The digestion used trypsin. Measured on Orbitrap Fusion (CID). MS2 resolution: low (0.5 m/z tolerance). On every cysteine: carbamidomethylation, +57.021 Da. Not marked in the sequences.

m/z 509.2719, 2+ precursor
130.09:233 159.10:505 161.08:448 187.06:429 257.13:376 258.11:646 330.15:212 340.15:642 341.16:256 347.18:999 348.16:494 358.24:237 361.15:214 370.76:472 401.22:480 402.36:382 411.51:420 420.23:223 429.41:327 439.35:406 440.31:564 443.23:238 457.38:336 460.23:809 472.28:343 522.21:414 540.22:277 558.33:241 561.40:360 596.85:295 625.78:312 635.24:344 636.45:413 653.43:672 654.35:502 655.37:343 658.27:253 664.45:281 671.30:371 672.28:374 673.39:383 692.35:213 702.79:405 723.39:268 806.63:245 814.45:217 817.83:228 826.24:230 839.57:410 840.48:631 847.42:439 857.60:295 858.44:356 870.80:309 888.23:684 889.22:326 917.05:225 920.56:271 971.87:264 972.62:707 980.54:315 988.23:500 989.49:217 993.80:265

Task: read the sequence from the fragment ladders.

The neutral mass is 1016.529 Da for the 2+ precursor at m/z 509.2719.

y-ion ladder, read starting at the C-terminus, from H2O plus a proton (19.018):
y2 161.08: +142.06 = a gap consistent with A + A
y3 347.18: +186.10 = W
y4 460.23: +113.05 = L/I
y5 561.40: +101.17 = T
The gap from the last y ion to the whole peptide (MH+) is 456.14, which corresponds to a gap (residues unknown)

b ladder from the N-terminus, baseline proton = 1.007:
b? 257.13: +256.12 = a gap consistent with K/Q + K/Q
b? 358.24: +101.11 = T
b? 457.38: +99.14 = V
b? 558.33: +100.95 = T
b? 671.30: +112.97 = L/I
b? 857.60: +186.30 = W
Subtract the last b ion from the whole peptide (MH+, less water): 141.93 = a gap consistent with A + A

Together the steps give [gap 256.12]TVTLW[gap 142.06], with each open stretch written as its mass. L = Leu or Ile.

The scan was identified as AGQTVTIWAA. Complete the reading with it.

The gap of 256.12 is AGQ, calculated 256.117.
The gap of 142.06 is AA, calculated 142.074.
The peptide's calculated mass is 1016.529 Da.

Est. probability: 0.99
Interpreted peaks:
- y2, 161.08
- y3, 347.18
- y4, 460.23
- y5, 561.40
- b3, 257.13
- b4, 358.24
- b5, 457.38
- b6, 558.33
- b7, 671.30
- b8, 857.60
- b4-H2O, 340.15
- b6-H2O, 540.22
- a4, 330.15
- imm(W), 159.10